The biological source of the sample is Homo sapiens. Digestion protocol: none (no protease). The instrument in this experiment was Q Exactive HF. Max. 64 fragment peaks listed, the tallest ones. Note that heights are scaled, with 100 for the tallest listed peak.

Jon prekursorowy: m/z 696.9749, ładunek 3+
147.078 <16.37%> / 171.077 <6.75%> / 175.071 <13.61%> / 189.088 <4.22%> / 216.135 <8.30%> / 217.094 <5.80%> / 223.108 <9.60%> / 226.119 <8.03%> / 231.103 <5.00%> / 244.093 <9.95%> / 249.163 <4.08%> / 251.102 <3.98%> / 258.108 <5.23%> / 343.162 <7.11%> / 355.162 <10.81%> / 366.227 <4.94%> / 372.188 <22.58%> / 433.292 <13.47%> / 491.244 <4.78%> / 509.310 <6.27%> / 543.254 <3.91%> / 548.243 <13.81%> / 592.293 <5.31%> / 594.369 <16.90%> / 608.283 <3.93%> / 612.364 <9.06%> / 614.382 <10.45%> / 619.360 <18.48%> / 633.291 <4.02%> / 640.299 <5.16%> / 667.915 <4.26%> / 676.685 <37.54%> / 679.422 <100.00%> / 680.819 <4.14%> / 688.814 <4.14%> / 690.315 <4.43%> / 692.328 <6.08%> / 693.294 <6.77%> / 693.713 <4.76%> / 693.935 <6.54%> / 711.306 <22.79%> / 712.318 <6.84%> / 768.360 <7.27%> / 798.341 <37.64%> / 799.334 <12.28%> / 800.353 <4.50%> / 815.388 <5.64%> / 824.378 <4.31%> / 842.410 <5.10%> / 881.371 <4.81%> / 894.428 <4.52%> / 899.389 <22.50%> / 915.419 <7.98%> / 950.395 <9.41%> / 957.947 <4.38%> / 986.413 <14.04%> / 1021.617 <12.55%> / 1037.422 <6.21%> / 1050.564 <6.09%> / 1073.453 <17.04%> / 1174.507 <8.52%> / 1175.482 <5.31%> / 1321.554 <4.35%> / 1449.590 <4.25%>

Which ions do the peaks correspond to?
548.243: y5, 711.306: y6, 798.341: y7, 899.389: y8, 986.413: y9, 1073.453: y10, 1174.507: y11, 1321.554: y12, 1449.590: y13, 957.947: y17^2+, 175.071: b2, 640.299: b6, 768.360: b7, 915.419: b8, 693.294: y6-H2O, 881.371: y8-H2O, 824.378: y15-NH3^2+, 244.093: b3-H2O, 543.254: b10-H2O^2+, 680.819: b13-H2O^2+, 147.078: a2, 491.244: internal-YNRG, 712.318: y6 isotope, 799.334: y7 isotope

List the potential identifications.
- SSSYSKQFTSSTSYNRGDS - 0.99